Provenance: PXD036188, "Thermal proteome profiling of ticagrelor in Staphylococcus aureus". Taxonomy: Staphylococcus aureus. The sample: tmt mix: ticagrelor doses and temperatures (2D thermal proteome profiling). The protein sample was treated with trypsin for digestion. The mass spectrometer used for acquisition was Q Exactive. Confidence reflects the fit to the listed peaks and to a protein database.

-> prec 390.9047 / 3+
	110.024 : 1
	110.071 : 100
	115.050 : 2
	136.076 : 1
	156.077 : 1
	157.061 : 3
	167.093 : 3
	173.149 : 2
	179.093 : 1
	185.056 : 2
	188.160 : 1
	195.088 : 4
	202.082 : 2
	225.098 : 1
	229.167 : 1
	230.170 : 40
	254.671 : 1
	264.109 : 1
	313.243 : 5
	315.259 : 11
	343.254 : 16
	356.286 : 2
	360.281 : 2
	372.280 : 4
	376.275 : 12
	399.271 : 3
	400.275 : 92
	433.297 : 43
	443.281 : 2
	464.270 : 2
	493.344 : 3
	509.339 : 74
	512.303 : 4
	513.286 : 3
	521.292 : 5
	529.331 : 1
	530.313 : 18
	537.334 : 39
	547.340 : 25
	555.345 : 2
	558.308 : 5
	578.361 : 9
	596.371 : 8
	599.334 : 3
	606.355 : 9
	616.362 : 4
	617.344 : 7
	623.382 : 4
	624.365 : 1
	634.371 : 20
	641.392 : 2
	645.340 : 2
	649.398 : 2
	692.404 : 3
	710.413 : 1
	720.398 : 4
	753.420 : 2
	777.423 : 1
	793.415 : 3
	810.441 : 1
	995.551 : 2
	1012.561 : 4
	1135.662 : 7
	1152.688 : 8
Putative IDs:
#1 [TMT6plex]-IGHSNGK[TMT6plex] | 99%
Modifications: a TMT 6/10/11-plex tag on the N-terminus and a TMT 6/10/11-plex tag on K7 | Molecular formula: C45[13C]8H89N13[15N]2O14 | Monoisotopic mass: 1169.6923 Da | Source protein: Ribonuclease M5 (rnmV, A0A6A8FGU2) | Neutral mass: 1169.692 Da
Assigned peaks: H immonium (110.07), internal GH-CO (167.09), internal GH (195.09), internal SN (202.08), internal HS (225.10), intact tag (230.17), a1+ (315.26), b1+ (343.25), a2+ (372.28), y1+ (376.28), b2+ (400.28), y2+ (433.30), a3+ (509.34), y3-H2O+ (529.33), y3-NH3+ (530.31), b3+ (537.33), y3+ (547.34), a4+ (596.37), b4-H2O+ (606.36), y4-H2O+ (616.36), y4-NH3+ (617.34), b4+ (624.37), y4+ (634.37), b5-H2O+ (720.40), y5-H2O+ (753.42), b6-H2O+ (777.42), y6-H2O+ (810.44)